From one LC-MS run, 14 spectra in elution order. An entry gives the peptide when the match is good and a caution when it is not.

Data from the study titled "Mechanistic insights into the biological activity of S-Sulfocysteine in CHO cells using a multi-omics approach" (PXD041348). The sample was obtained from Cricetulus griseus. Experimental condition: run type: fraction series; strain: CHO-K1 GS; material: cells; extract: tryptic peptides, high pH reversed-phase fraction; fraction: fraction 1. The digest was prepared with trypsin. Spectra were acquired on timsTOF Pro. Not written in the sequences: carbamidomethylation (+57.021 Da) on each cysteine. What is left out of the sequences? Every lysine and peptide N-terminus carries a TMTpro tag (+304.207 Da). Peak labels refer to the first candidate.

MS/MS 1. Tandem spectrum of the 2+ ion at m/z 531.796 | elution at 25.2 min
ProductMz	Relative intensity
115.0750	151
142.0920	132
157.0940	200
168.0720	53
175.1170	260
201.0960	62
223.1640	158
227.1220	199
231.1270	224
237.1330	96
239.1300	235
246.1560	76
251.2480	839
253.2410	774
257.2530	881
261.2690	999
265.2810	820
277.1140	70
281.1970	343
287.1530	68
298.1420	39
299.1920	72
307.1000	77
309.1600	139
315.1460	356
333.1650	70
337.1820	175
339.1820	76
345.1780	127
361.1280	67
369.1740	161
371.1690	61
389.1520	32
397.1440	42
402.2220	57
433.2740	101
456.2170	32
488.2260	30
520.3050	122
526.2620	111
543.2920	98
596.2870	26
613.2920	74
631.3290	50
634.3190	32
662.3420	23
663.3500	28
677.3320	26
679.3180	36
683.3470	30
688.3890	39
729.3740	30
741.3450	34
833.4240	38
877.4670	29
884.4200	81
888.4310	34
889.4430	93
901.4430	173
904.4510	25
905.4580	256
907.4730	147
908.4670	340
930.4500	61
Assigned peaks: 175.1170: y1+; 246.1560: y2+; 543.2920: y5+; 433.2740: b1+; 520.3050: b2+; 688.3890: b4+; 526.2620: y5-NH3+; 613.2920: y6-NH3+
Assignment: QSPAEAR, probability 90%
Elemental formula: C38[13C]7H76N12[15N]2O15

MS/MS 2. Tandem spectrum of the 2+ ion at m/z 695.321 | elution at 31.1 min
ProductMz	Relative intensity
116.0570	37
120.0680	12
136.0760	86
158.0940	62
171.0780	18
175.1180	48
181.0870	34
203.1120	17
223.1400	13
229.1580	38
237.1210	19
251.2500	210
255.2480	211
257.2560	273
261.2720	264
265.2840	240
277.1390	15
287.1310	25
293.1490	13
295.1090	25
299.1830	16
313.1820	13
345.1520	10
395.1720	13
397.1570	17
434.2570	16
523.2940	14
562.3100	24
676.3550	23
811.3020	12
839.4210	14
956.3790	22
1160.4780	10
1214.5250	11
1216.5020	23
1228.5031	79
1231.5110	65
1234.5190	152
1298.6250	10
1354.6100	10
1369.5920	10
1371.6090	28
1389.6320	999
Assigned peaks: 175.1180: y1+; 956.3790: y7+; 434.2570: b1+; 562.3100: b2+; 676.3550: b3+; 839.4210: b4+; 158.0940: y1-NH3+; 811.3020: y6-NH3+; 1389.6320: precursor+; 136.0760: Imm-Y
Assignment: EQNYCESR, probability 90%
Elemental formula: C50[13C]7H89N15[15N]2O21S

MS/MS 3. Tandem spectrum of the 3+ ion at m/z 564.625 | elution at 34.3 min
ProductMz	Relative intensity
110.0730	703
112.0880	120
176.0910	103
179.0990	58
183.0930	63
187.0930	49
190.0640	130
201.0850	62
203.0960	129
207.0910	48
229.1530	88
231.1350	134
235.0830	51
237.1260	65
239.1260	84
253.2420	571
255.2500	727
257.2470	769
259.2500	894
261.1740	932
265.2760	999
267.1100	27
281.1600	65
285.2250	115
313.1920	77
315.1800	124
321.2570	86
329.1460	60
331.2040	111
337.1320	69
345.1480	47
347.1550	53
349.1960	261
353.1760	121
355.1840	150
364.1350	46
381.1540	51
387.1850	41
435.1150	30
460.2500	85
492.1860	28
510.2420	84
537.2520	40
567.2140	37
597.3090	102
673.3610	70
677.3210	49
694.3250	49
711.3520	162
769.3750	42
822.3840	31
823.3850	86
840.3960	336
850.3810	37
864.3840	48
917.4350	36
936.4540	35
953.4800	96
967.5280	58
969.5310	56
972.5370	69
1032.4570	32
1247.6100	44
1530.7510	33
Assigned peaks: 673.3610: y6+; 917.4350: y8+; 1032.4570: y9+; 1247.6100: b8+; 179.0990: y3-NH3++; 112.0880: Imm-R-NH3
Assignment: QRADEDVEAAQR, probability 90%
Elemental formula: C62[13C]7H115N21[15N]2O26

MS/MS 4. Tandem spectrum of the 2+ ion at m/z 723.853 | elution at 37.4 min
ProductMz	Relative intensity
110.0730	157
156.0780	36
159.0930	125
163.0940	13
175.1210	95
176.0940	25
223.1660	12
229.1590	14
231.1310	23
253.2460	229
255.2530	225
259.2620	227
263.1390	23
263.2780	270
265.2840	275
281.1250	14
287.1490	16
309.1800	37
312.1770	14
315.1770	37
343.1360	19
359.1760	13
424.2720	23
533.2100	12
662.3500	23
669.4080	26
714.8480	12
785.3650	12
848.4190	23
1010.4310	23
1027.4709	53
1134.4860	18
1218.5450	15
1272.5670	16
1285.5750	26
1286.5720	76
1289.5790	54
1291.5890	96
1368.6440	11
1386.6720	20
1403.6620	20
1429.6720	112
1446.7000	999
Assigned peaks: 175.1210: y1+; 312.1770: y2+; 785.3650: y6+; 1027.4709: y9+; 662.3500: b4+; 848.4190: b5+; 1010.4310: y9-NH3+; 714.8480: precursor-H2O++; 1446.7000: precursor+; 110.0730: Imm-H; 159.0930: Imm-W
Assignment: DNGAWGTEHR, probability 99%
Elemental formula: C55[13C]7H92N18[15N]2O20

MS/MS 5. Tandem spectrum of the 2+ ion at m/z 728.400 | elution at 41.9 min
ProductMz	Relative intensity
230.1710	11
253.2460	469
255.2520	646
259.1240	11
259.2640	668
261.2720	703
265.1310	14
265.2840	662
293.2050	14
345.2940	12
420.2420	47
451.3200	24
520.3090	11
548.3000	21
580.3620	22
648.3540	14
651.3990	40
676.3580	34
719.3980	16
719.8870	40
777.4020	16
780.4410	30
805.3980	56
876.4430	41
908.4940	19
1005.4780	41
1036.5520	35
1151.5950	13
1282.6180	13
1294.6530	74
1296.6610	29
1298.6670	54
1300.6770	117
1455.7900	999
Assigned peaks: 451.3200: y1+; 580.3620: y2+; 651.3990: y3+; 780.4410: y4+; 908.4940: y5+; 1036.5520: y6+; 420.2420: b1+; 548.3000: b2+; 676.3580: b3+; 805.3980: b4+; 876.4430: b5+; 1005.4780: b6+; 520.3090: a2+; 777.4020: a4+; 719.3980: precursor-H2O++; 719.8870: precursor-NH3++; 1455.7900: precursor+
Assignment: DQQEAEK, probability 90%
Elemental formula: C49[13C]14H104N12[15N]4O22

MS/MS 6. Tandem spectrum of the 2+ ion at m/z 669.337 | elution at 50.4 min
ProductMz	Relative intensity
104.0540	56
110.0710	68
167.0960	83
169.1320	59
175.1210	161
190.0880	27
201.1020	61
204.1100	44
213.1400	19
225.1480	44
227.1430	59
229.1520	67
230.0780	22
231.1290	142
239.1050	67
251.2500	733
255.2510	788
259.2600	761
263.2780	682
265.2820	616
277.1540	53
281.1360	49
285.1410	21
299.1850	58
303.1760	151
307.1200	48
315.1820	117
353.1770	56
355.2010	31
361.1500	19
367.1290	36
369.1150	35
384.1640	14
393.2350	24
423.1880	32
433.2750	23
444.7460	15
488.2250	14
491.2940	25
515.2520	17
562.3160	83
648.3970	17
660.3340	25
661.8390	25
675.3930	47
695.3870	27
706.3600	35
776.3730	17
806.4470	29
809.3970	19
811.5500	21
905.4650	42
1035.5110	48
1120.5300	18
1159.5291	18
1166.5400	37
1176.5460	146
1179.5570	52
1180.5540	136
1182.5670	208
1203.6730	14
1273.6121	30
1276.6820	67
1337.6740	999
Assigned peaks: 175.1210: y1+; 303.1760: y2+; 776.3730: y6+; 433.2750: b1+; 562.3160: b2+; 675.3930: b3+; 806.4470: b4+; 1035.5110: b6+; 660.3340: precursor-H2O++; 1337.6740: precursor+; 104.0540: Imm-M
Assignment: QEIMNDQR, probability 90%
Elemental formula: C48[13C]7H93N15[15N]2O19S

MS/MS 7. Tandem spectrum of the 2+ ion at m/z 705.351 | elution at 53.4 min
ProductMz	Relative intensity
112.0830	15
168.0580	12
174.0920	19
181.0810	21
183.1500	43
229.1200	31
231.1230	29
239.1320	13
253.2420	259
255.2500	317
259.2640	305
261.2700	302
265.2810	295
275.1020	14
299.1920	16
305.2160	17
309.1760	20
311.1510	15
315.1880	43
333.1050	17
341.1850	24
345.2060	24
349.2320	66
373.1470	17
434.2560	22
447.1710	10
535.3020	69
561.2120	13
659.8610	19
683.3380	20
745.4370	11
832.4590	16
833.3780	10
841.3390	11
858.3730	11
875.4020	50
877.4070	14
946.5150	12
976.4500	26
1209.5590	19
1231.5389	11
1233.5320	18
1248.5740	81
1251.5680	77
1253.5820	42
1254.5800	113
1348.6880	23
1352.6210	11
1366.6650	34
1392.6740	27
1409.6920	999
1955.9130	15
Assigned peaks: 875.4020: y7+; 976.4500: y8+; 434.2560: b1+; 535.3020: b2+; 745.4370: b4+; 946.5150: b6+; 561.2120: y4-NH3+; 858.3730: y7-NH3+; 1409.6920: precursor+; 305.2160: whole tag
Assignment: ETPLSNCER, probability 90%
Elemental formula: C51[13C]7H97N15[15N]2O21S

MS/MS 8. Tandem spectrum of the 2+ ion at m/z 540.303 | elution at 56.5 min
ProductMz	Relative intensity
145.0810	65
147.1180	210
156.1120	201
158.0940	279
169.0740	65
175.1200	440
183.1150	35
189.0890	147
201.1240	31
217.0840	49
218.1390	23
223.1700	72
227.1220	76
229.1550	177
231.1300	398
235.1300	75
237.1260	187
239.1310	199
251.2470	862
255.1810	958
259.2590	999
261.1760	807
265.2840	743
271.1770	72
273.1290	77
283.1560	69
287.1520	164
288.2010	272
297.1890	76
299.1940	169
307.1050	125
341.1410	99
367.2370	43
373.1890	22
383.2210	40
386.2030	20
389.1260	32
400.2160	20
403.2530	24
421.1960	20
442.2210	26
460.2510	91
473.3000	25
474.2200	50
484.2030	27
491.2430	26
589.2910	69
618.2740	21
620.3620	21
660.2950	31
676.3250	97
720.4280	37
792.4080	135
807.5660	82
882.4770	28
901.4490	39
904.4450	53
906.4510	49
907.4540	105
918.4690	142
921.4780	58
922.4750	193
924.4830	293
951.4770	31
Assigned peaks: 175.1200: y1+; 288.2010: y2+; 460.2510: y4+; 589.2910: y5+; 676.3250: y6+; 620.3620: b3+; 792.4080: b5+; 158.0940: y1-NH3+; 271.1770: y2-NH3+; 386.2030: y3-NH3+; 473.3000: b2-H2O+
Assignment: VSEGDLR, probability 90%
Elemental formula: C39[13C]7H79N11[15N]2O16

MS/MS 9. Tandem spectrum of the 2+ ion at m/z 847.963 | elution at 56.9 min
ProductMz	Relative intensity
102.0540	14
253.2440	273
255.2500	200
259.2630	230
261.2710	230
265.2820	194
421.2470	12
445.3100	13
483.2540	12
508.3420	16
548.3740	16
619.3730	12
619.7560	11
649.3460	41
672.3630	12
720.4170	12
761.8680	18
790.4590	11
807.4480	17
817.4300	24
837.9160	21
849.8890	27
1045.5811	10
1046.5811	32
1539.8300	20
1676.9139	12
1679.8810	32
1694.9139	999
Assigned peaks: 508.3420: y2+; 720.4170: y4+; 1046.5811: y8+; 649.3460: b3+; 817.4300: b5+; 1694.9139: precursor+
Assignment: DTQPASAPDGK, probability 90%
Elemental formula: C60[13C]14H121N15[15N]4O25

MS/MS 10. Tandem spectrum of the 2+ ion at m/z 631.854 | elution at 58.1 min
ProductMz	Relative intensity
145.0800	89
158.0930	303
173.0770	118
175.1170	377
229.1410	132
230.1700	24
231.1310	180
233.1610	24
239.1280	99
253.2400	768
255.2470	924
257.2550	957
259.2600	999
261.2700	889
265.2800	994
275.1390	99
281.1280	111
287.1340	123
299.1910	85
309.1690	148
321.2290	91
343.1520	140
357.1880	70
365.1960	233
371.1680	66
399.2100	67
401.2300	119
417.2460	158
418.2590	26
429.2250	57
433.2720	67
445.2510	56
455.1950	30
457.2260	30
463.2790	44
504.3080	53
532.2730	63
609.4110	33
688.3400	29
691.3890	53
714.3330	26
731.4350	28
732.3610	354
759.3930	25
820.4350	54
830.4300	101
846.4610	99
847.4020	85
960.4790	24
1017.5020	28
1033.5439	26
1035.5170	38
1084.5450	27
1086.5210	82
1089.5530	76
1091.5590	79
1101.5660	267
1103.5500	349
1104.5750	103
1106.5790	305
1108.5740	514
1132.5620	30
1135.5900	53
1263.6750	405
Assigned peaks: 175.1170: y1+; 417.2460: y3+; 532.2730: y4+; 759.3930: y6+; 830.4300: y7+; 433.2720: b1+; 504.3080: b2+; 731.4350: b4+; 846.4610: b5+; 158.0930: y1-NH3+; 287.1340: y2-NH3+
Assignment: QANLDIER, probability 30% / QAQVDLER, probability 30%
Further peaks fit a co-eluting peptide: LDGTEVNGR, charge 2, m/z 632.84; its peaks: 445.2510: y4+; 691.3890: b4+; 732.3610: y7+; 820.4350: b5+; 1033.5439: b7+

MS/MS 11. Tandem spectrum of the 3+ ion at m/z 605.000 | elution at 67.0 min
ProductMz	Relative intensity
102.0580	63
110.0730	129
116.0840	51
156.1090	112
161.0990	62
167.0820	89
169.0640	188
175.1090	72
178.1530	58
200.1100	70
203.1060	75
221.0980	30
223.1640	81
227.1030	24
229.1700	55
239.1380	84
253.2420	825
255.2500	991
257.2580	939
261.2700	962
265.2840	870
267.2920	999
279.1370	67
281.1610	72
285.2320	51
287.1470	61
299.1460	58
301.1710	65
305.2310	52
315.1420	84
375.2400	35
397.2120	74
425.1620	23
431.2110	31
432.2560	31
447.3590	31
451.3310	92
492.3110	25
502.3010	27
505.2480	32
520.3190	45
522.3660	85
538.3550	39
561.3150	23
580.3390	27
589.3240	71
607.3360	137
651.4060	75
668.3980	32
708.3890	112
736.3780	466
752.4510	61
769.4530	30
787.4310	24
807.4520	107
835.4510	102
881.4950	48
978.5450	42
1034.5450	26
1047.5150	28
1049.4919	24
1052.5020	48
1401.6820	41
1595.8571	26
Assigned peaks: 522.3660: y2+; 651.4060: y3+; 752.4510: y4+; 881.4950: y5+; 978.5450: y6+; 607.3360: b4+; 736.3780: b5+; 835.4510: b6+; 502.3010: b3-H2O+; 589.3240: b4-H2O+; 492.3110: a3+; 708.3890: a5+; 807.4520: a6+
Assignment: AGSSEVPETEAK, probability 90%
Elemental formula: C65[13C]14H131N15[15N]4O28

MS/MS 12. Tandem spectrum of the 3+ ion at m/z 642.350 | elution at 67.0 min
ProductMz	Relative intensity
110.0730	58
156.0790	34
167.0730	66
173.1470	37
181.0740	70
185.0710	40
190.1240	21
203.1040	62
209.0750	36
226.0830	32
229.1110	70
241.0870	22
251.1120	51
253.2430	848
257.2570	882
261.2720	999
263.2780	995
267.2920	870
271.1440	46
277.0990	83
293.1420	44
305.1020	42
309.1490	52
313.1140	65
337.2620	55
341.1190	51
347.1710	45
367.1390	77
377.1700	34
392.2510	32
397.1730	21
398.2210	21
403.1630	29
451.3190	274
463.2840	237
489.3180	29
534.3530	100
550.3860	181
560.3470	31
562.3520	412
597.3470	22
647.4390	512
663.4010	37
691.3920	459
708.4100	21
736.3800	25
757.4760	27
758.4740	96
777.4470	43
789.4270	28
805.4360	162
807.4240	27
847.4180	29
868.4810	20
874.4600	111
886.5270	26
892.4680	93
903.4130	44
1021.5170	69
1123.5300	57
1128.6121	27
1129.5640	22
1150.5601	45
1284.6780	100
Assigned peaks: 451.3190: y1+; 550.3860: y2+; 647.4390: y3+; 392.2510: b1+; 463.2840: b2+; 562.3520: b3+; 691.3920: b4+; 805.4360: b5+; 892.4680: b6+; 1021.5170: b7+; 1150.5601: b8+; 758.4740: y4-NH3+; 886.5270: y5-H2O+; 874.4600: b6-H2O+; 534.3530: a3+; 663.4010: a4+
Assignment: SAVENSEEQPVK, probability 99%
Elemental formula: C70[13C]14H139N17[15N]4O29

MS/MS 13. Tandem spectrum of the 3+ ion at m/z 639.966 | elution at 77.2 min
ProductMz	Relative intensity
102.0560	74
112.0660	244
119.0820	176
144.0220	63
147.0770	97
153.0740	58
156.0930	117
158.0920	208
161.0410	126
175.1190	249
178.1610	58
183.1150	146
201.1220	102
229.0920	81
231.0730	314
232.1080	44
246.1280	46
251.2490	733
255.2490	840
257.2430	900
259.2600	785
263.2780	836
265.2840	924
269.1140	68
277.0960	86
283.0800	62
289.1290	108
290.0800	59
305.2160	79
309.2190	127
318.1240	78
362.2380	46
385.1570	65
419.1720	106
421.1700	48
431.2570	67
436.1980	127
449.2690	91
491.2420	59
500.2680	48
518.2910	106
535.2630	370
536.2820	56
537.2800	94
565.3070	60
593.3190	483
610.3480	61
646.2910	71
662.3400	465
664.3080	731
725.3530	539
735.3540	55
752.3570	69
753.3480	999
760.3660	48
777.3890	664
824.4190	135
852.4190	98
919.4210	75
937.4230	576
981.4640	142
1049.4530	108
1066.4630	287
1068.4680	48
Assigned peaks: 175.1190: y1+; 436.1980: y3+; 535.2630: y4+; 664.3080: y5+; 777.3890: y6+; 937.4230: y7+; 1066.4630: y8+; 362.2380: b1+; 449.2690: b2+; 593.3190: b4+; 753.3480: b5+; 852.4190: b6+; 981.4640: b7+; 158.0920: y1-NH3+; 318.1240: y2-NH3+; 419.1720: y3-NH3+; 646.2910: y5-H2O+; 760.3660: y6-NH3+; 919.4210: y7-H2O+; 1049.4530: y8-NH3+; 431.2570: b2-H2O+; 518.2910: b3-H2O+; 725.3530: a5+; 102.0560: Imm-E; 305.2160: whole tag
Assignment: GSSGCVECLEVTCR, probability 99%
Elemental formula: C69[13C]7H129N21[15N]2O28S3

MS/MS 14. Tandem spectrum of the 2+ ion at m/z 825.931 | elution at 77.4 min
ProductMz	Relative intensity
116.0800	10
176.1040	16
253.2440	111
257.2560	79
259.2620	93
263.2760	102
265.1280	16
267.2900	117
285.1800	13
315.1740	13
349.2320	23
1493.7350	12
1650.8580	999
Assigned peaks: 1650.8580: precursor+
Assignment: EGTESAVLQDAAR, probability 60%